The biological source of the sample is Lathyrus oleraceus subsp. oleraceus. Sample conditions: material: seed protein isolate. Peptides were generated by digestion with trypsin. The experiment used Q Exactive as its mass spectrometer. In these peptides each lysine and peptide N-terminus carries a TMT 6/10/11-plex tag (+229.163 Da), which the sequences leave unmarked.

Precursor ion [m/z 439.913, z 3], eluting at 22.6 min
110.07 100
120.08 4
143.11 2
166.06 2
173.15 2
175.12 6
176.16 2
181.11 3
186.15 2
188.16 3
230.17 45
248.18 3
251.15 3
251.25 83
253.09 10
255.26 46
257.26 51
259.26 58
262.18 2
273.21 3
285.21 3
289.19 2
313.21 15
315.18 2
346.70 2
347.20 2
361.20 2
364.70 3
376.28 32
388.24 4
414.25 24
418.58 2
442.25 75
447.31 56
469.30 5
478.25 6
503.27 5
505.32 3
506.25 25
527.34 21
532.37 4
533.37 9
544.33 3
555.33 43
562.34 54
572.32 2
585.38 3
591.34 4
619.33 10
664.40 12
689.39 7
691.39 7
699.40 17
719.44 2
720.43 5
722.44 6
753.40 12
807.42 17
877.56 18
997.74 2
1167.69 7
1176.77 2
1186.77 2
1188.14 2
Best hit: M[Oxidation]ELHDAK
Est. probability: 98%
Chemical formula: C51[13C]8H98N12[15N]2O17S
Calculated monoisotopic mass: 1316.7164 Da
Share of listed intensity explained: 50%
Bond coverage: 5 of 6
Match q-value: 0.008
Protein: Seed maturation protein (KIW84_042425, A0A9D5ASK2)
Organism: Pisum sativum
Residues the ladder does not order: M1-E2
Ion assignments: 376.28 -> y1+; 447.31 -> y2+; 562.34 -> y3+; 699.40 -> y4+; 506.25 -> b2+; 619.33 -> b3+; 544.33 -> y3-H2O+; 442.25 -> b2-CH4SO+; 555.33 -> b3-CH4SO+; 807.42 -> b5-CH4SO+; 478.25 -> a2+; 591.34 -> a3+; 418.58 -> p-CH4SO+++; 110.07 -> imm. H; 230.17 -> cleaved tag